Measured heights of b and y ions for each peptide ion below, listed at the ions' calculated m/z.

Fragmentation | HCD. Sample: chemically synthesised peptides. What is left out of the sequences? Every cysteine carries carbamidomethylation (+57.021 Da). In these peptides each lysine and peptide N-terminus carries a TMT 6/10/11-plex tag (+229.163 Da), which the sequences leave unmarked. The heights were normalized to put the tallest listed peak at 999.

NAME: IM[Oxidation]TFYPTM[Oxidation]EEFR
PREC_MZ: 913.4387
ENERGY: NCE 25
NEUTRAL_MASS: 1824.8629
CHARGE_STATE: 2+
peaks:
(175.119 360) "y1"
(322.187 969) "y2"
(343.254 899) "b1"
(451.230 270) "y3"
(490.290 280) "b2"
(580.273 60) "y4"
(591.337 180) "b3"
(738.406 400) "b4"
(901.469 999) "b5"
(925.408 579) "y7"
(1088.472 310) "y8"
(1099.570 110) "b7"
(1235.540 230) "y9"
(1246.605 100) "b8"
(1336.588 210) "y10"
(1375.648 120) "b9"
(1483.623 310) "y11"
(1504.690 320) "b10"
(1651.759 90) "b11"

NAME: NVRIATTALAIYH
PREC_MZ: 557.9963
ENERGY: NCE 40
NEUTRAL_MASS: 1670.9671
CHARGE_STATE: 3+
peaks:
(156.077 999) "y1"
(300.195 20) "b3 2+"
(319.140 150) "y2"
(344.213 20) "b1"
(432.224 20) "y3"
(442.779 10) "b6 2+"
(443.282 30) "b2"
(493.303 110) "b7 2+"
(528.822 490) "b8 2+"
(585.364 569) "b9 2+"
(599.383 20) "b3"
(620.882 420) "b10 2+"
(677.424 20) "b11 2+"
(985.599 10) "b7"
(1056.636 80) "b8"
(1169.720 40) "b9"
(1240.757 70) "b10"

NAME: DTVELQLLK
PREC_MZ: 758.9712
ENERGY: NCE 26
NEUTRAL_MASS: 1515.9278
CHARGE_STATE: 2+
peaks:
(345.197 509) "b1"
(376.276 999) "y1"
(446.245 280) "b2"
(489.360 589) "y2"
(545.313 470) "b3"
(602.444 509) "y3"
(674.356 719) "b4"
(730.502 470) "y4"
(787.440 529) "b5"
(843.586 569) "y5"
(915.498 629) "b6"
(972.629 430) "y6"
(1028.583 559) "b7"
(1071.698 210) "y7"
(1141.667 519) "b8"
(1172.745 350) "y8"